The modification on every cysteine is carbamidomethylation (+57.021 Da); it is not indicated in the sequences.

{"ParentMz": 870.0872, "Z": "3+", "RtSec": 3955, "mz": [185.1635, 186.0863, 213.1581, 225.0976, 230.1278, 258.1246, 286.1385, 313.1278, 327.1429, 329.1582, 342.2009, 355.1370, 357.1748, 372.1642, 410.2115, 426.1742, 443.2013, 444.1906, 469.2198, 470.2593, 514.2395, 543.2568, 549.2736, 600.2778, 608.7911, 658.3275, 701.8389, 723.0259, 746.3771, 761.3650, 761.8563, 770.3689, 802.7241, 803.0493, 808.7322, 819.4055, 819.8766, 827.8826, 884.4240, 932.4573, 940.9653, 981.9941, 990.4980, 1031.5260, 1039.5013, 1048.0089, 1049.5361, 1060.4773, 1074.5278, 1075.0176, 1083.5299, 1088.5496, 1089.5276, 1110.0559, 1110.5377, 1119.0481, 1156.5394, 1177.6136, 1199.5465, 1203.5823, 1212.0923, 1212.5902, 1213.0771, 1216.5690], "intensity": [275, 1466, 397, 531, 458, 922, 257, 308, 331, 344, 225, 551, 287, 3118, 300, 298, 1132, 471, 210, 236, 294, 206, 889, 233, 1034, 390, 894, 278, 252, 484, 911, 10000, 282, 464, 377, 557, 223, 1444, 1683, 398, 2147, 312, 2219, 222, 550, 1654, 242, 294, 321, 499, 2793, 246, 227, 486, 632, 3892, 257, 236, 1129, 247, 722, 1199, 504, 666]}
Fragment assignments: 770.37 y(13)^2, 1119.05 y(20)^2, 372.16 b(3), 1083.53 y(19)^2, 990.50 y(17)^2, 940.97 y(16)^2, 884.42 y(15)^2, 1048.01 y(18)^2, 186.09 b(2), 827.88 y(14)^2, 1212.59 y(21)^2 M+1, 443.20 b(4), 1199.55 y(10)-17, 608.79 y(10)^2, 761.86 y(13)-17^2, 701.84 y(12)^2, 549.27 y(4), 1212.09 y(21)^2, 1216.57 y(10), 1110.54 y(20)-17^2, 355.14 b(3)-17, 1039.50 y(18)-17^2, 225.10 int(HS), 1075.02 y(19)-17^2, 761.37 y(13)-18^2, 932.46 y(16)-17^2, 213.16 int(VI), 658.33 y(11)^2, 329.16 int(AWA), 1074.53 y(19)-18^2, 981.99 y(17)-17^2, 410.21 y(6)^2, 426.17 b(4)-17, 514.24 b(5), 357.17 int(AADV), 185.16 int(VI-28), 286.14 int(ADV), 1203.58 y(21)-17^2, 600.28 y(10)-17^2, 342.20 int(IID)
Candidate: NAWAADVIIDHSVPGNENRPNYR - high, 99%
Molecular formula: C113H170N36O36
Share of listed intensity explained: 85%
Bond coverage: 14 of 22
Protein: Plastocyanin-like domain-containing protein (NITMOv2_3660, A0A0K2GHG0)
Protein positions: 1400-1422
Species: Nitrospira moscoviensis
Residues whose order the peaks leave open: N1-A2, P14-E17, N18-R19, P20-R23

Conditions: The sample material stems from Nitrospira moscoviensis. The sample: run type: fraction series; strain: M-1; genome: NZ_CP011801.1; material: cells; medium: NOB mineral salts medium with nitrite; setting: membrane bioreactor, steady state; extract: soluble protein fraction, high pH reversed-phase fractionated; fraction: high pH fraction 4. The proteins had been digested by trypsin. Spectra from Q Exactive.